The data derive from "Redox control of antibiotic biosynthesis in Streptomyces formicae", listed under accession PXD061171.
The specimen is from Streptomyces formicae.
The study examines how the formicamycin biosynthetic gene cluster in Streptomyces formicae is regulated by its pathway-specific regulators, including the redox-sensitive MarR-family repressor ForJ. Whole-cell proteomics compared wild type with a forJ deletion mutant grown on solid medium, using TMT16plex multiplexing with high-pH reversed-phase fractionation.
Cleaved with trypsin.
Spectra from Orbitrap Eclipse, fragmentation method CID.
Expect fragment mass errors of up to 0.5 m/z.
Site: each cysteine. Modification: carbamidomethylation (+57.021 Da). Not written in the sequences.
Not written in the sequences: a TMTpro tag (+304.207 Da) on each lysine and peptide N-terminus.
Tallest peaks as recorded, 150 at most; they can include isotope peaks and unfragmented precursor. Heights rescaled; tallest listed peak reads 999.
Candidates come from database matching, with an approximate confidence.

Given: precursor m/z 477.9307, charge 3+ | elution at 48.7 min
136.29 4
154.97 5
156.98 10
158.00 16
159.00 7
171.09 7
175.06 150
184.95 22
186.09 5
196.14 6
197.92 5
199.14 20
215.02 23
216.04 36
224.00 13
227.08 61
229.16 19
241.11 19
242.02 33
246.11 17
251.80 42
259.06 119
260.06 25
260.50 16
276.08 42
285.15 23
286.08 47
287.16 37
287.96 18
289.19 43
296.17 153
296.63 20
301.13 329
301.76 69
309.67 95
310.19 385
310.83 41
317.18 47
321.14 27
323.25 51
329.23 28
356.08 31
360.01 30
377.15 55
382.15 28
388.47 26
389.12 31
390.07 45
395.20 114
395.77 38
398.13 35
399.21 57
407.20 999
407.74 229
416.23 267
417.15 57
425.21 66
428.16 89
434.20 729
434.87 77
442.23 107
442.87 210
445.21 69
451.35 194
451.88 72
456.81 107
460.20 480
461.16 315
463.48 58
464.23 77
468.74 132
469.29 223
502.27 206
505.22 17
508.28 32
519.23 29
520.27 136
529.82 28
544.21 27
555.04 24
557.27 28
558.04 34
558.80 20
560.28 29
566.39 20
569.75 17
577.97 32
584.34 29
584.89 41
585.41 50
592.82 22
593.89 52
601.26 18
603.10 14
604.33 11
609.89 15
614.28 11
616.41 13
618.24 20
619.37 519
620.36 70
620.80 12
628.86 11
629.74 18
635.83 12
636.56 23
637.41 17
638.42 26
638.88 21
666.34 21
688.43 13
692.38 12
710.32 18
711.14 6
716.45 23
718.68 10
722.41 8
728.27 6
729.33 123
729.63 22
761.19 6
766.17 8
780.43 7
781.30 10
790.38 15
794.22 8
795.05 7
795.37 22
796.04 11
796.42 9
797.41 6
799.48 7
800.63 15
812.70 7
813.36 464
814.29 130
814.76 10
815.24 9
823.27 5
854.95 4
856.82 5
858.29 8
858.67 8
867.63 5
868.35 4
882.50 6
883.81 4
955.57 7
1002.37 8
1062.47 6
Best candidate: QSVPDSPELR
Estimated confidence: almost certain, 99%
PTMs: only the fixed ones; Monoisotopic mass: 1430.7690 Da; Precursor mass error: +0.9 ppm; Intensity explained: 43%; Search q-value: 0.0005; From protein: Transcriptional regulator, TetR family (KY5_3852, A0A291QAP1); Neutral mass: 1430.770 Da; Order not fixed by the main ion series: Q1-S2, P4-D5, P7-L9
Interpreted peaks:
ion	m/z
y(7)++	407.20
b(3)	619.37
b(6)++	460.20
y(7)	813.36
b(3)++	310.19
y(5)++	301.13
b(5)++	416.23
b(2)-H2O	502.27
y(1)	175.06
b(2)	520.27
y(7) iso1	814.29
y(8)++	456.81
b(3) iso1	620.36